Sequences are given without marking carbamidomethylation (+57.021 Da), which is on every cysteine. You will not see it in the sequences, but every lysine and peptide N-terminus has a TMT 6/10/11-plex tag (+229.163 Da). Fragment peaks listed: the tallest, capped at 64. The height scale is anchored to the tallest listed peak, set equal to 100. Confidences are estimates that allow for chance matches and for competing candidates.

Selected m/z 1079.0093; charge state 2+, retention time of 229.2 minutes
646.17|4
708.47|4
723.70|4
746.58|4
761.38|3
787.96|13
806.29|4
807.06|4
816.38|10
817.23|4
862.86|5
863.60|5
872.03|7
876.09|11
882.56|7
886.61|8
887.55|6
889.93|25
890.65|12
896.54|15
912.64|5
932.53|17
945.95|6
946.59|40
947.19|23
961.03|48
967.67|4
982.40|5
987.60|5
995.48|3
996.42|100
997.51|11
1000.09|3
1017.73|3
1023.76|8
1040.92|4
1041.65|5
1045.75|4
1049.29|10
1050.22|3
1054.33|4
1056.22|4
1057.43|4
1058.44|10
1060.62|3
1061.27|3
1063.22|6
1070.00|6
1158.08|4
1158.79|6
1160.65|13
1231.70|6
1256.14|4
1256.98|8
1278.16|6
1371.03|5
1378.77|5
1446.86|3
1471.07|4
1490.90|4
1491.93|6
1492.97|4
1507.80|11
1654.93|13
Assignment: AGLTMNDIDAFEFHEAF
Certainty: 0.99
PTMs: only the fixed ones
Monoisotopic mass: 2156.0087 Da
Mass error: -2.2 ppm
Share of listed intensity explained: 41%
Bond coverage: 10 of 16
Protein: Trifunctional enzyme subunit beta, mitochondrial (Hadhb, Q60587)
Position in protein: 367-383
Organism: Rattus norvegicus
Measured neutral mass: 2156.004 Da
Cleavage: one end was not made by the enzyme
Order not fixed by the main ion series: A1-D7
Annotated peaks:
y6-H2O 761.38
b14(2+) 896.54
b7 932.53
b15(2+) 961.03
b16(2+) 996.42
y8 997.51
b8 1045.75
b9 1160.65
b10 1231.70
b11 1378.77
b12 1507.80
b13 1654.93

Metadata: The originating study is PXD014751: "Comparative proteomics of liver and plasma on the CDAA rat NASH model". The biological material was derived from Rattus norvegicus. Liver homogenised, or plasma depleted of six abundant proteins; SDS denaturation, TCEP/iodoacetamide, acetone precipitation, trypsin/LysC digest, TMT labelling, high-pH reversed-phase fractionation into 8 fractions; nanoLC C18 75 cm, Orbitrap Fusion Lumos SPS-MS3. Experimental condition: strain: Han Wistar (RjHan:WI); time: 12 weeks on diet; diet: CDAA and CSAA animals mixed in one TMT plex. The sample was digested using trypsin. Fragmentation: CID; instrument: Orbitrap Fusion Lumos. Fragment masses are of low resolution, good to about 0.5 m/z.